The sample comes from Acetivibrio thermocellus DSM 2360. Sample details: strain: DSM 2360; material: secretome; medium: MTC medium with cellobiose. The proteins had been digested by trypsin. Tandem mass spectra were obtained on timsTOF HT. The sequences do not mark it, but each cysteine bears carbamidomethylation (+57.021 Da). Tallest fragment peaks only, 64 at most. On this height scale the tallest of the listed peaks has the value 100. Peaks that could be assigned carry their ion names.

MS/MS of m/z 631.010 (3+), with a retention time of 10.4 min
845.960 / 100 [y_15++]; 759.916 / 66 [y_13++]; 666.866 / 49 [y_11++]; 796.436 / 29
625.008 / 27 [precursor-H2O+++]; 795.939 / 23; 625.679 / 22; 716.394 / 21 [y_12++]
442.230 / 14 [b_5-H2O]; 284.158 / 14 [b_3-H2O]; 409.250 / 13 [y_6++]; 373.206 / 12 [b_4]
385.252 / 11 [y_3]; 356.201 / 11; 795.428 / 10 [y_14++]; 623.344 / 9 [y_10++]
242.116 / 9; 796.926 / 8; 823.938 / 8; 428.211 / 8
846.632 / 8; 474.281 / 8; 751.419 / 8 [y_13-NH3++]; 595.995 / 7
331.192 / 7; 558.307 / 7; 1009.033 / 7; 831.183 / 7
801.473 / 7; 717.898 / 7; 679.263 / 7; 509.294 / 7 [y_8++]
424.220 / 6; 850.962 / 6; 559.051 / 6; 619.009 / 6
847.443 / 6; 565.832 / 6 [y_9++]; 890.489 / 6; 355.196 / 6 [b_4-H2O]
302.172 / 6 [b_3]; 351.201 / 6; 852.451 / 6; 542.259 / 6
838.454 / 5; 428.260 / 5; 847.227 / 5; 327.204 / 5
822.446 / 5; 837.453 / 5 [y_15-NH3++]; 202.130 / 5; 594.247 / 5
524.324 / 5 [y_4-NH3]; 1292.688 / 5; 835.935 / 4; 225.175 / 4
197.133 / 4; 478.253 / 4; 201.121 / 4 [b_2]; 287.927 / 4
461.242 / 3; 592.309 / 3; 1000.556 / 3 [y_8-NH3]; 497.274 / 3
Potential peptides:
* SLTASVSDIAEYLRPIR [99%]
Calculated monoisotopic mass: 1890.0211 Da; Intensity explained: 56%; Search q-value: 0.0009; Protein match: Lipoprotein (Cthe_1555, A3DFQ2); Location: 186-202; Organism: Acetivibrio thermocellus; Measured neutral mass: 1890.008 Da; Specificity: one end was not made by the enzyme